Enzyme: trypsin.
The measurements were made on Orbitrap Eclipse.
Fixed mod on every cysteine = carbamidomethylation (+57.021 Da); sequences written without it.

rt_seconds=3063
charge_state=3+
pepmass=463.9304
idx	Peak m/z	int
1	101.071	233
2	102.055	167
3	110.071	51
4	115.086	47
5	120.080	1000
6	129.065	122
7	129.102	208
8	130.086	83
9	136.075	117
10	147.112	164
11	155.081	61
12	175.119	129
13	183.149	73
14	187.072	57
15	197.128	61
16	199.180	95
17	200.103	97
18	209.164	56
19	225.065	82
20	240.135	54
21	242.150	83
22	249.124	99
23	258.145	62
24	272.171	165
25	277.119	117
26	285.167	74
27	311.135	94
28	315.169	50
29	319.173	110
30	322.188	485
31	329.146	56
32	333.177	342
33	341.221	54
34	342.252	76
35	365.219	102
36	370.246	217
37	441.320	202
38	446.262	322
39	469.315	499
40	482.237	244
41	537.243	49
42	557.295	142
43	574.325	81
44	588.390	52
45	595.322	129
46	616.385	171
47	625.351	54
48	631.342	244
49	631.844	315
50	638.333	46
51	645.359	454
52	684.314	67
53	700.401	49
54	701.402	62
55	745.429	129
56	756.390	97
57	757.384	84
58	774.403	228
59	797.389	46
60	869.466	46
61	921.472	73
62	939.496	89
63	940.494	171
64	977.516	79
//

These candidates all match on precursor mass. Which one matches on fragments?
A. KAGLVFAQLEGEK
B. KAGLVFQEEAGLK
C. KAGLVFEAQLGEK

C, namely KAGLVFEAQLGEK. b and y ion matches: 8 for A, 7 for B and 12 for C.

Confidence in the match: 99%
Annotation:
ion	m/z
imm. Q	101.071
imm. E	102.055
b3-18^2+	120.080
internal-AG	129.065
y1-18	129.102
y1-17	130.086
y1	147.112
internal-GE	187.072
internal-AQ	200.103
b3-17	240.135
internal-QL	242.150
internal-FE-28	249.124
y2-18	258.145
internal-FE	277.119
internal-EAQ-18	311.135
y3-18	315.169
internal-EAQ	329.146
y3	333.177
internal-AGLV	341.221
a4	342.252
b4	370.246
a5	441.320
y4	446.262
b5	469.315
y5-17	557.295
y5	574.325
a6	588.390
b6	616.385
y12^2+	631.342
y12^2+ iso1	631.844
y6	645.359
b7	745.429
y7-18	756.390
y7-17	757.384
y7	774.403
y8	921.472